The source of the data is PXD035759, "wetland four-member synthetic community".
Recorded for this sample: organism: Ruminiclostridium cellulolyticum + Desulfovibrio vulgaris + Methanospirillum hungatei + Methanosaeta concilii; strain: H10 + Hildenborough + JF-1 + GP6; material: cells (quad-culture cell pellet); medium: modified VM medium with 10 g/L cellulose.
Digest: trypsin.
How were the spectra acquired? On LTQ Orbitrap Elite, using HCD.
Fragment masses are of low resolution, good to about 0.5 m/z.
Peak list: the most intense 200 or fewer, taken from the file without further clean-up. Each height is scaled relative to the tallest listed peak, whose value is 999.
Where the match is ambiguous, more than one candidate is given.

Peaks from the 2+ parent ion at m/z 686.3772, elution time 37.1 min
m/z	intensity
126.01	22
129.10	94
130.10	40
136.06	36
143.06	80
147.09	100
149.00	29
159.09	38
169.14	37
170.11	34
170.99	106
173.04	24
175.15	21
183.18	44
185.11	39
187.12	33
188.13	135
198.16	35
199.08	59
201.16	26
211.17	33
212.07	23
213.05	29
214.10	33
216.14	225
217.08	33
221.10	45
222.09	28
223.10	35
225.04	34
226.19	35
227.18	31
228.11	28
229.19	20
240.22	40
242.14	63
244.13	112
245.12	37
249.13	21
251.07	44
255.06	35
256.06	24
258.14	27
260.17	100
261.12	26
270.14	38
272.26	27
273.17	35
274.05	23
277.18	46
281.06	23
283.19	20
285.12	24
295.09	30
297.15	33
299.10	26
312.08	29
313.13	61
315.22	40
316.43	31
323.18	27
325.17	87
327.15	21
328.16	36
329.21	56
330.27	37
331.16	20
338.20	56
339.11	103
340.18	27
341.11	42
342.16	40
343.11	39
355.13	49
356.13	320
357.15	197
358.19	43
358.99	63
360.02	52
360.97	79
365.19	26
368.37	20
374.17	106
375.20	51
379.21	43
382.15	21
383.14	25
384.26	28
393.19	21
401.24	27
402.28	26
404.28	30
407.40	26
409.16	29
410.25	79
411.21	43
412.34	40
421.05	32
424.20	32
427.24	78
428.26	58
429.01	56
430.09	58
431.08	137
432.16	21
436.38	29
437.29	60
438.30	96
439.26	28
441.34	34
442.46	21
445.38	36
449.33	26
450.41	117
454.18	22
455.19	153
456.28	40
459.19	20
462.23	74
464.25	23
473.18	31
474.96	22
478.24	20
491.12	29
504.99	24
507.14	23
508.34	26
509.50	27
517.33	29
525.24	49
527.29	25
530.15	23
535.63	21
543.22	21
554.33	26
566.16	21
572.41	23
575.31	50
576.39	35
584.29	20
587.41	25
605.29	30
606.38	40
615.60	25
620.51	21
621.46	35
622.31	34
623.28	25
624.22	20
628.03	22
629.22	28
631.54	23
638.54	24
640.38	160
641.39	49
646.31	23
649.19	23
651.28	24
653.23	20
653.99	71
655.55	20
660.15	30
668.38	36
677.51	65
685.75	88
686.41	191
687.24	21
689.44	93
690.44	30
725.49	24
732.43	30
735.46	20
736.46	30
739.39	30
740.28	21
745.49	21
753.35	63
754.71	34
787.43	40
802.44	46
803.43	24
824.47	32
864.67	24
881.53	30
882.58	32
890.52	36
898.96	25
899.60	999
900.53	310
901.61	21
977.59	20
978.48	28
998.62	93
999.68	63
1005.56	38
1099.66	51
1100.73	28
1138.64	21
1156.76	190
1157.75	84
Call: NTGTVPINLSDIK
Confidence: 99%
Also possible: none
PTMs: none | Chemical formula: C59H102N16O21 | Explained intensity: 34% | Cleavages seen: 9 of 12 | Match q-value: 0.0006 | Source protein: cellulase (Ccel_1648, B8I2K6) | Species: Ruminiclostridium cellulolyticum
Marked peaks: y1 at 147.09, y2 at 260.17, y4 at 462.23, y5 at 575.31, y6 at 689.44, y8 at 899.60, y8++ at 450.41, y9 at 998.62, y10 at 1099.66, y11 at 1156.76, b2 at 216.14, b3 at 273.17, b4 at 374.17, y1-H2O at 129.10, b2-H2O at 198.16, b2-NH3 at 199.08, b4-H2O at 356.13, b5-H2O at 455.19, a2 at 188.13, y6 isotope at 690.44, y8 isotope at 900.53, y9 isotope at 999.68, y10 isotope at 1100.73, y11 isotope at 1157.75